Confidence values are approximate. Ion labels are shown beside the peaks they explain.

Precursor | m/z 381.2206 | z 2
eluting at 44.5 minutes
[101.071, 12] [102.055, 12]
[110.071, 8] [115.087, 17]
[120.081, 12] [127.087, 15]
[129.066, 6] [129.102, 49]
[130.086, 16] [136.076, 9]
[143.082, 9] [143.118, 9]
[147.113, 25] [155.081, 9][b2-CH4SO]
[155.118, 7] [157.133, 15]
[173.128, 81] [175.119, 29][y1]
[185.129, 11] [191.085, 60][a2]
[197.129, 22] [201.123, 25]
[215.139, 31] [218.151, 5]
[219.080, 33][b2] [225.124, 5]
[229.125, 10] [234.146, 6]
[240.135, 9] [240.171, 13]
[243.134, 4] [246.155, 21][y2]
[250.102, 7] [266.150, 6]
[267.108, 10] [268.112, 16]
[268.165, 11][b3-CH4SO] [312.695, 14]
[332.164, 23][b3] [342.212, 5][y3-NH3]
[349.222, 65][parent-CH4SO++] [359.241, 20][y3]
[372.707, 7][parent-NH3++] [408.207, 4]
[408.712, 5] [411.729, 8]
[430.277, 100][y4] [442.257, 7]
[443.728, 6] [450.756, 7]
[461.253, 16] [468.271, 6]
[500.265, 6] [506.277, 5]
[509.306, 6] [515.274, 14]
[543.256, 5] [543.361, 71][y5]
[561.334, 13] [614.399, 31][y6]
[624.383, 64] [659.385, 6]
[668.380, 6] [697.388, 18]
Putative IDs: {"M[+15.9949]AIAIAR": 0.99}
Elemental formula: C32H60N10O9S
Calculated monoisotopic mass: 760.4265 Da
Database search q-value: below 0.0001
Observed mass: 760.427 Da

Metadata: Protease for the digest: trypsin. Instrument: Orbitrap Exploris 480 (fragmentation by HCD).